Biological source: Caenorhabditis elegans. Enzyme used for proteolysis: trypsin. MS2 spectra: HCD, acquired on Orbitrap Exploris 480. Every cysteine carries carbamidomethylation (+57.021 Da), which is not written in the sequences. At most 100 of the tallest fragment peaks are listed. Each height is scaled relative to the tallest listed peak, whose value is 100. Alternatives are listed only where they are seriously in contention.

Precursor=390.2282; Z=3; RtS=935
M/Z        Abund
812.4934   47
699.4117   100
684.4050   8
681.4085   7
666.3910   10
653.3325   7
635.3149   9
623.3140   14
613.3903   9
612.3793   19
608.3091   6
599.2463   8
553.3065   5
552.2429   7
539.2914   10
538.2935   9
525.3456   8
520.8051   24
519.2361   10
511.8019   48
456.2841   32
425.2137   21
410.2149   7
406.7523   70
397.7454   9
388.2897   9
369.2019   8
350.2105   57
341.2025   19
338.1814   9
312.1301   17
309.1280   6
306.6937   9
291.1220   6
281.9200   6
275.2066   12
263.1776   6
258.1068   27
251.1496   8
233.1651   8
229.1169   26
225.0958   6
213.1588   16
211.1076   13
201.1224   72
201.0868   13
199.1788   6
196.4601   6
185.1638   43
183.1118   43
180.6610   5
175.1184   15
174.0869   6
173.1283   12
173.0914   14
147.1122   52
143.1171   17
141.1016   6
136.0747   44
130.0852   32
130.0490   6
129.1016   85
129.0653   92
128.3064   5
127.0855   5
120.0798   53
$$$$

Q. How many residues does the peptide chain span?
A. Length: 11 residues.

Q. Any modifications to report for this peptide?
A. No reportable modification.

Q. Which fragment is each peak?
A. [(699.4117, "y6"), (129.0653, "b2"), (129.1016, "y1-H2O"), (201.1224, "IS internal"), (406.7523, "y7^2"), (350.2105, "y6^2"), (147.1122, "y1"), (511.8019, "y9-H2O^2"), (812.4934, "y7"), (183.1118, "IS-H2O internal"), (185.1638, "VI-CO internal"), (130.0852, "y1-NH3"), (456.2841, "y8^2"), (258.1068, "b3"), (229.1169, "EV internal"), (520.8051, "y9^2"), (425.2137, "ISSH internal"), (612.3793, "y5"), (341.2025, "y6-H2O^2"), (312.1301, "SSH internal"), (213.1588, "VI internal"), (173.0914, "AE-CO internal"), (211.1076, "EV-H2O internal"), (201.0868, "AE internal"), (275.2066, "y2"), (173.1283, "IS-CO internal"), (306.6937, "y5^2"), (397.7454, "y7-H2O^2"), (338.1814, "SHL internal"), (388.2897, "y3"), (525.3456, "y4"), (251.1496, "HL internal"), (263.1776, "y4^2"), (225.0958, "SH internal")]

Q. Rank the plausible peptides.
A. GAEVISSHLKK (prob. 99%)

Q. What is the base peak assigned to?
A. Peak at m/z 699.4117, assigned y6: the last 6 residues (SSHLKK), charge 1+.